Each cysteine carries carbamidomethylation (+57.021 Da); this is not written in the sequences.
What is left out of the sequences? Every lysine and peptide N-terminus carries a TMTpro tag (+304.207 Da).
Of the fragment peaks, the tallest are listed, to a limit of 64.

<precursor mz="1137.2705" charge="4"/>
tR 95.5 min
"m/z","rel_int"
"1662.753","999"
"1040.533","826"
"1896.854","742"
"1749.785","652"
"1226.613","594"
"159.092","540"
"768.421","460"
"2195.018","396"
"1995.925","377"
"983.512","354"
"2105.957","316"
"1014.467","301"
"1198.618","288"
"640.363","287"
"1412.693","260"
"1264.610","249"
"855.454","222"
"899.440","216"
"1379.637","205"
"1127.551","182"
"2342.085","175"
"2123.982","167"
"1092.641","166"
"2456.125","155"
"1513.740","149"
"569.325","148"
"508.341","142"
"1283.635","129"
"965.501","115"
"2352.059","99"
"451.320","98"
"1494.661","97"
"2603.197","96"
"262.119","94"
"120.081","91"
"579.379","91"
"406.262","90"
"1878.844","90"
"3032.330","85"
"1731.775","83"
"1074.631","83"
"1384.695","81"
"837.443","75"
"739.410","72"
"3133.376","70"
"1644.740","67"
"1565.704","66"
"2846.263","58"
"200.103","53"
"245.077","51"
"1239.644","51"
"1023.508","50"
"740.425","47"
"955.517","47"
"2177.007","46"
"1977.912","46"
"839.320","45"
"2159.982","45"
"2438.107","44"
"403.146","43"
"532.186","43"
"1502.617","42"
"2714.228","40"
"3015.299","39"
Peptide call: TYAQSQGWWTGEDEFNFAQVFSPADDHLDCCAGK
Match probability: 99%
Theoretical neutral mass: 4545.0563 Da; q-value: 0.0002; Source protein: Secernin-1 (Scrn1, Q6AY84); Taxon: Rattus norvegicus; Order not shown by the fragments: G11-E14
Peaks accounted for: 451.32 y1; 508.34 y2; 579.38 y3; 739.41 y4; 899.44 y5; 1014.47 y6; 1127.55 y7; 1264.61 y8; 1379.64 y9; 1494.66 y10; 1565.70 y11; 1662.75 y12; 1749.79 y13; 1896.85 y14; 1995.93 y15; 2123.98 y16; 2195.02 y17; 2342.09 y18; 2456.13 y19; 2603.20 y20; 406.26 b1; 569.33 b2; 640.36 b3; 768.42 b4; 855.45 b5; 983.51 b6; 1040.53 b7; 1226.61 b8; 1412.69 b9; 1513.74 b10; 2352.06 b17; 1644.74 y12-H2O; 1731.78 y13-H2O; 1878.84 y14-H2O; 1977.91 y15-H2O; 2105.96 y16-H2O; 2177.01 y17-H2O; 2438.11 y19-H2O; 2714.23 y21-H2O; 3015.30 y24-H2O; 837.44 b5-H2O; 965.50 b6-H2O; 1023.51 b7-NH3; 740.43 a4; 955.52 a6; 1198.62 a8; 1384.70 a9; 200.10 internal-AQ; 245.08 internal-ED; 262.12 internal-FN; 403.15 internal-TGED; 120.08 Imm-F; 159.09 Imm-W

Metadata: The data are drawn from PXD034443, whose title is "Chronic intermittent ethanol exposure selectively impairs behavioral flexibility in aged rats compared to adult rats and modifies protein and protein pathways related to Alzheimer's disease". Organism(s): Rattus norvegicus. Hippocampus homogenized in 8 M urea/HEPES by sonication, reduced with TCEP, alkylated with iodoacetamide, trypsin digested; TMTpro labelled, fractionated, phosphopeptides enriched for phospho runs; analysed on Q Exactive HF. Conditions of this sample: material: hippocampus; time: young adult (8 weeks old at start); tmt mix: ethanol gavage and water gavage rats; fraction: 22. The peptides result from digestion with trypsin. Which instrument? Q Exactive HF.